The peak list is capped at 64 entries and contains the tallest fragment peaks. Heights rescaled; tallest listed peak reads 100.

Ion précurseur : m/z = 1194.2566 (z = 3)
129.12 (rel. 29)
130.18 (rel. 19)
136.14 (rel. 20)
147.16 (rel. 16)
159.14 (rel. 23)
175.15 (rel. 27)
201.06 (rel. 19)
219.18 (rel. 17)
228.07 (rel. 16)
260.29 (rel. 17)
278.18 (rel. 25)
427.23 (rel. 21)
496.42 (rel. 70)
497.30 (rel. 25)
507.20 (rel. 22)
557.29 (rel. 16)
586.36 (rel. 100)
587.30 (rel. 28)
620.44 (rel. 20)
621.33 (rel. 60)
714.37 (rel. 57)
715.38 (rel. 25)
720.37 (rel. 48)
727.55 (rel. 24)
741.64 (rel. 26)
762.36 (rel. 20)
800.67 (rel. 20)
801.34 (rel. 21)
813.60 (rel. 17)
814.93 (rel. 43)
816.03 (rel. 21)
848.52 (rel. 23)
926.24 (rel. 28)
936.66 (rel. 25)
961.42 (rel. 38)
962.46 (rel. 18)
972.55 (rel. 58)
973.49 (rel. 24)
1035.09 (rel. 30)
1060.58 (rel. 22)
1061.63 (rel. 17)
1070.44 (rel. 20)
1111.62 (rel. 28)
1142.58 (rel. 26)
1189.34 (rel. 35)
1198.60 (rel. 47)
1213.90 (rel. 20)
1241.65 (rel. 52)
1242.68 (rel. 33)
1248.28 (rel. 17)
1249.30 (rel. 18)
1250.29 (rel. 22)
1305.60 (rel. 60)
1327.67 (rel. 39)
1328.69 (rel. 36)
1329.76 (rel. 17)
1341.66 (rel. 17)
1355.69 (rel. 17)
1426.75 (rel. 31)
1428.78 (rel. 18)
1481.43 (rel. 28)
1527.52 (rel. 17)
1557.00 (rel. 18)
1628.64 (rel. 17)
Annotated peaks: y1 at 147.16 | y2 at 278.18 | y4 at 507.20 | y5 at 620.44 | y7 at 762.36 | y9 at 972.55 | y11 at 1142.58 | b12²⁺ at 741.64 | b13 at 1628.64 | b13²⁺ at 814.93 | b15²⁺ at 936.66 | b18²⁺ at 1070.44 | b22²⁺ at 1305.60 | b26²⁺ at 1481.43 | y1-H2O at 129.12 | b11-NH3 at 1327.67 | immonium Y at 136.14 | immonium W at 159.14 | y9+i at 973.49
Call: SKDFRDYLMSTHFWGPVANWGLPIAAINDMK
ID confidence: very likely
Also possible: none close
PTMs: none; Formula: C165H242N42O44S2; Error: +1.3 ppm; Explained intensity: 30%; Source protein: Mitochondrial pyruvate carrier 1 (MPC1, Q9Y5U8); Protein positions: 15-45; Neutral mass: 3579.748 Da

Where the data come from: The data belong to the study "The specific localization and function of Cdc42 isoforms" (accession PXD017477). The material is from Homo sapiens. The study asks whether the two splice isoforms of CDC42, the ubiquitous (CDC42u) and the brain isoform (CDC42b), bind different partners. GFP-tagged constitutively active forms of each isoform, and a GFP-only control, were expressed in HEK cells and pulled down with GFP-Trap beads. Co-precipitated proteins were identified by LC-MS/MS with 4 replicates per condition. Experimental condition: strain: HEK; material: cell lysate; extract: GFP-Trap immunoprecipitation, on-bead trypsin/LysC digest; time: 2 days after transfection. The peptides result from digestion with trypsin. The mass spectrometer used was Orbitrap Fusion, with HCD as the fragmentation method. Fragments were measured at unit resolution, so match them within 0.5 m/z.